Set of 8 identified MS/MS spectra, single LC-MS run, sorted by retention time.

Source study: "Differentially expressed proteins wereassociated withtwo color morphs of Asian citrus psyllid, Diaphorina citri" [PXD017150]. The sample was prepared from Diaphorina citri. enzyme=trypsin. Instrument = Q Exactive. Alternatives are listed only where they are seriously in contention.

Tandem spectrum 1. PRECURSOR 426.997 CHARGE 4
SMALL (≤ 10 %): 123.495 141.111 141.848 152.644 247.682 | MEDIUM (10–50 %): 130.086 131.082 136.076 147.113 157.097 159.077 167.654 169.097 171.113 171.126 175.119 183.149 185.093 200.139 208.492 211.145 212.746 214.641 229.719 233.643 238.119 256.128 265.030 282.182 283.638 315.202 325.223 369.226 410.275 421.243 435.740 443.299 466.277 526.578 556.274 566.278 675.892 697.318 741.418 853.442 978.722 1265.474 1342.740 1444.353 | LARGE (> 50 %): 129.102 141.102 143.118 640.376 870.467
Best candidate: VASPAPLAKPTNDKPAK - good, 90%
Cleavages seen: 7 of 16
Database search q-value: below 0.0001
Ions assigned: 147.113 y1, 315.202 y3, 443.299 y4, 870.467 y8, 435.740 y8++, 640.376 y12++, 675.892 y13++, 171.113 b2, 129.102 y1-H2O, 130.086 y1-NH3, 200.139 y2-H2O, 853.442 y8-NH3, 143.118 a2, 238.119 internal ASP-H2O, 256.128 internal ASP, 282.182 internal APL, 410.275 internal PLAK, 556.274 internal PTNDK

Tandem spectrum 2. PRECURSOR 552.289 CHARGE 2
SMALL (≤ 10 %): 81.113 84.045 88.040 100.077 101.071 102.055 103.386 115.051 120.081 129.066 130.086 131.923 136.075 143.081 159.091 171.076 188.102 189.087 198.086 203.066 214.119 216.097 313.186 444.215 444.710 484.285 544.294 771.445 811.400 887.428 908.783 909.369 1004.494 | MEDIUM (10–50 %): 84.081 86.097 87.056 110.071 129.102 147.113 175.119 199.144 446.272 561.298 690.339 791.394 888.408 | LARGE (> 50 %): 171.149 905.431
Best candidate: VVNTEDSALR - firm, 99%
Cleavages seen: 7 of 9
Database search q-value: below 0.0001
Ions assigned: 175.119 y1, 446.272 y4, 561.298 y5, 690.339 y6, 791.394 y7, 905.431 y8, 1004.494 y9, 199.144 b2, 313.186 b3, 887.428 y8-H2O, 888.408 y8-NH3, 444.215 y8-H2O++, 444.710 y8-NH3++, 171.149 a2, 188.102 internal NT-CO, 198.086 internal NT-H2O, 203.066 internal DS, 214.119 internal VN, 216.097 internal NT, 84.045 imm E-H2O, 86.097 imm L/I, 87.056 imm N, 88.040 imm D, 102.055 imm E

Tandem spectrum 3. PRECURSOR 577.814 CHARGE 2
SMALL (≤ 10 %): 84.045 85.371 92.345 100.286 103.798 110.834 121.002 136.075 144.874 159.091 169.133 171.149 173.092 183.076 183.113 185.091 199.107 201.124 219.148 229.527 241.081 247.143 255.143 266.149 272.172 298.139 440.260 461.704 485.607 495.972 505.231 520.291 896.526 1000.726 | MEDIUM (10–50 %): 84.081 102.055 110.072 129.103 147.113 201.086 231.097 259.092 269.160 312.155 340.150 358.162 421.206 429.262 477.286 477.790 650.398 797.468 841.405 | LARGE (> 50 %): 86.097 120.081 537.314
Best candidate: EEVFLPPAPR - firm, 99%
Cleavages seen: 6 of 9
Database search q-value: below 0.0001
Ions assigned: 272.172 y2, 440.260 y4, 537.314 y5, 269.160 y5++, 650.398 y6, 797.468 y7, 896.526 y8, 259.092 b2, 358.162 b3, 505.231 b4, 255.143 y2-NH3, 520.291 y5-NH3, 241.081 b2-H2O, 340.150 b3-H2O, 102.055 a1, 231.097 a2, 219.148 internal VF-CO, 247.143 internal VF, 266.149 internal PPA, 84.045 imm E-H2O, 86.097 imm L/I, 120.081 imm F

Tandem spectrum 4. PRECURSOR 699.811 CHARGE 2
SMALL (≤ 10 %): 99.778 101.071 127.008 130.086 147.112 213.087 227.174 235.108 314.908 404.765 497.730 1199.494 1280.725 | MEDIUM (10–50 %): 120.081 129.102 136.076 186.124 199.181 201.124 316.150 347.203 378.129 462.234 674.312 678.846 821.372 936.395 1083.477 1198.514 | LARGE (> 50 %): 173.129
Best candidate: TVDFDFPDDATR - firm, 99%
Cleavages seen: 7 of 11
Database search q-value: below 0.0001
Ions assigned: 347.203 y3, 462.234 y4, 674.312 y6, 821.372 y7, 936.395 y8, 1083.477 y9, 1198.514 y10, 201.124 b2, 316.150 b3, 173.129 a2, 213.087 internal PD, 378.129 internal DFD, 120.081 imm F

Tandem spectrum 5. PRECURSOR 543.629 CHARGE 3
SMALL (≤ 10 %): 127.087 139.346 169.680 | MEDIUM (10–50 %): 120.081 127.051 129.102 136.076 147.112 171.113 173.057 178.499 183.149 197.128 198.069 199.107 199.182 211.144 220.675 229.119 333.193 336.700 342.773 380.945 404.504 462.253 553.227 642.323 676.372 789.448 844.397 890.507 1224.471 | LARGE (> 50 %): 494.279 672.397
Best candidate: NKGGLGDMAIPILSDK - good, 90%
Cleavages seen: 5 of 15
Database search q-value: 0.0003
Ions assigned: 147.112 y1, 462.253 y4, 672.397 y6, 336.700 y6++, 494.279 y9++, 642.323 b7, 844.397 b9, 129.102 y1-H2O, 171.113 internal GL, 173.057 internal GD, 183.149 internal IP-CO, 211.144 internal IP

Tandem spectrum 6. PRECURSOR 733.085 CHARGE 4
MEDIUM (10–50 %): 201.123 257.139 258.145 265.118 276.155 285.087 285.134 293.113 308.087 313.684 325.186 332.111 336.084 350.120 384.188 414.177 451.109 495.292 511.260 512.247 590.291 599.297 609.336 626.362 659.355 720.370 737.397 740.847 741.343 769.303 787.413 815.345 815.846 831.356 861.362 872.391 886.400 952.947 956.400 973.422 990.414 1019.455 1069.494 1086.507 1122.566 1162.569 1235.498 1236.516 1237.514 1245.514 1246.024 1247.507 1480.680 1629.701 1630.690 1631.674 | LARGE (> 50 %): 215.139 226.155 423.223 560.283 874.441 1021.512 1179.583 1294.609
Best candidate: TIPKPATNQC(mmts)SLC(mmts)WDGTFSQVHFEK - firm, 99%
Cleavages seen: 14 of 24
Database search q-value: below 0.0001
Ions assigned: 276.155 y2, 423.223 y3, 560.283 y4, 659.355 y5, 787.413 y6, 874.441 y7, 1021.512 y8, 511.260 y8++, 1122.566 y9, 1179.583 y10, 590.291 y10++, 1294.609 y11, 1480.680 y12, 740.847 y12++, 1629.701 y13, 815.345 y13++, 1245.514 y21++, 215.139 b2, 258.145 y2-H2O, 1162.569 y10-NH3, 1236.516 y21-H2O++, 201.123 internal SL, 226.155 internal PK, 257.139 internal HF-CO, 285.134 internal HF, 308.087 internal C(mmts)W-CO, 332.111 internal C(mmts)SL-H2O, 336.084 internal C(mmts)W, 350.120 internal C(mmts)SL, 384.188 internal PATN, 414.177 internal HFE, 451.109 internal C(mmts)WD, 495.292 internal PKPAT, 512.247 internal PATNQ, 609.336 internal PKPATN, 741.343 y12++ M+1, 815.846 y13++ M+1, 1246.024 y21++ M+1

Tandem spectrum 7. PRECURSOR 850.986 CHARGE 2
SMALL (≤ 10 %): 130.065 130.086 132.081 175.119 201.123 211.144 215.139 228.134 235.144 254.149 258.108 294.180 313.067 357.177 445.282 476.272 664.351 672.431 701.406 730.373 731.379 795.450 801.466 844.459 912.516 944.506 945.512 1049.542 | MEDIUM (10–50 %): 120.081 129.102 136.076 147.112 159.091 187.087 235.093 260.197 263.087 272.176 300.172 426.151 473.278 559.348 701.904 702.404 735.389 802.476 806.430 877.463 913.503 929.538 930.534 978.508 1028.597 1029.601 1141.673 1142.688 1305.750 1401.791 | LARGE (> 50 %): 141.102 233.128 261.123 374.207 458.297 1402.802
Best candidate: IWPYIVQEITPTLK - firm, 99%
Cleavages seen: 10 of 13
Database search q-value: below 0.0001
Ions assigned: 147.112 y1, 260.197 y2, 458.297 y4, 559.348 y5, 672.431 y6, 801.466 y7, 929.538 y8, 1028.597 y9, 1141.673 y10, 1401.791 y12, 701.406 y12++, 300.172 b2, 129.102 y1-H2O, 130.086 y1-NH3, 912.516 y8-NH3, 272.176 a2, 357.177 internal VQE, 374.207 internal PYI, 473.278 internal PYIV, 730.373 internal PYIVQE, 136.076 imm Y, 159.091 imm W

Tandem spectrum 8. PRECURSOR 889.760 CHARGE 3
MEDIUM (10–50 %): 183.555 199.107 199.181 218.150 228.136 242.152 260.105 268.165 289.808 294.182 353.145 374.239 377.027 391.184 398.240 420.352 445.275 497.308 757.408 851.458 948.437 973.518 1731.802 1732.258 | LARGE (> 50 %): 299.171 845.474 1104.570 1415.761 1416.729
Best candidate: GLQVVEQC(mmts)C(mmts)SIPTIMQGETLAGVAK - good, 90%
Cleavages seen: 9 of 24
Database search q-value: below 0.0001
Ions assigned: 218.150 y2, 374.239 y4, 445.275 y5, 845.474 y9, 1104.570 y11, 1415.761 y14, 299.171 b3, 398.240 b4, 497.308 b5, 948.437 y18-H2O++, 199.107 internal PT, 228.136 internal QV, 260.105 internal MQ